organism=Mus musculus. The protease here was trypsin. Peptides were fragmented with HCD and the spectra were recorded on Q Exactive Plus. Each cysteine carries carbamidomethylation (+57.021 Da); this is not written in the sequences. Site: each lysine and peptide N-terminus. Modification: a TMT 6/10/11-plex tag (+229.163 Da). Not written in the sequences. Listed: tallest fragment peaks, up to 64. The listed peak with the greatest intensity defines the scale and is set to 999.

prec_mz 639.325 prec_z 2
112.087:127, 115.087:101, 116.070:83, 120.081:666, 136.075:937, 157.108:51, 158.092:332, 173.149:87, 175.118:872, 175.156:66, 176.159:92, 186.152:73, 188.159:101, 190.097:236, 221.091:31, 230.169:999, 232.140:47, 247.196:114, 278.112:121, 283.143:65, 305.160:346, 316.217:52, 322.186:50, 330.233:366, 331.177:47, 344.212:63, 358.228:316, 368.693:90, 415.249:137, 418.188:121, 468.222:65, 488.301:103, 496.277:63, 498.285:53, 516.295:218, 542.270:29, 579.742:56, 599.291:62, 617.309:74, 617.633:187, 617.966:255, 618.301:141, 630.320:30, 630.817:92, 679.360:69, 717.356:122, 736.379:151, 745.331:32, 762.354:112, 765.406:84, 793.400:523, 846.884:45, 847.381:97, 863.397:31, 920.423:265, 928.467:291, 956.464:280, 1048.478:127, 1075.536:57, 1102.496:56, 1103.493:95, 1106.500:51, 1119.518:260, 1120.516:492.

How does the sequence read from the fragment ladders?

Precursor m/z 639.325 at 2+ works out to 1276.635 Da neutral mass.

y fragments, read from the C-terminus, starting with one water and one proton (19.018):
y1 175.118: +156.100 = R
y2 322.186: +147.068 = F
y4 542.270: +220.084 = a gap (could be G + Y, in either order)
y5 599.291: +57.021 = G
y6 762.354: +163.063 = Y
y7 863.397: +101.043 = T
y8 920.423: +57.026 = G
Spacing between the final y ion and MH+: 357.22 = Q with the terminal +229.16

Beginning at a proton (1.007), read the b ions from the N-terminus:
b1 358.228: +357.221 = Q with the terminal +229.16
b2 415.249: +57.021 = G
b3 516.295: +101.046 = T
b4 679.360: +163.065 = Y
b5 736.379: +57.019 = G
b6 793.400: +57.021 = G
b7 956.464: +163.064 = Y
Spacing between the final b ion and MH+ minus water: 303.17 = a gap (could be F + R, in either order)

Match: QGTYGGYFR, calculated mass 1276.640 Da.

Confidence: 99%
What each peak is: whole tag (230.169); imm(Y) (136.075); y1 (175.118); imm(F) (120.081); b6 (793.400); a1 (330.233); y2-NH3 (305.160); y1-NH3 (158.092); b1 (358.228); a7 (928.467); b7 (956.464); y8 (920.423); b3 (516.295); b5 (736.379); b2 (415.249); imm(R-NH3) (112.087); int. YGG (278.112); y6 (762.354); a3 (488.301); precursor-NH3++ (630.817); a6 (765.406); b4 (679.360); y3-NH3 (468.222); y5 (599.291); b3-H2O (498.285); y1-H2O (157.108); y2 (322.186); y6-NH3 (745.331); y7 (863.397); int. YG (221.091); precursor-H2O++ (630.320); y4 (542.270)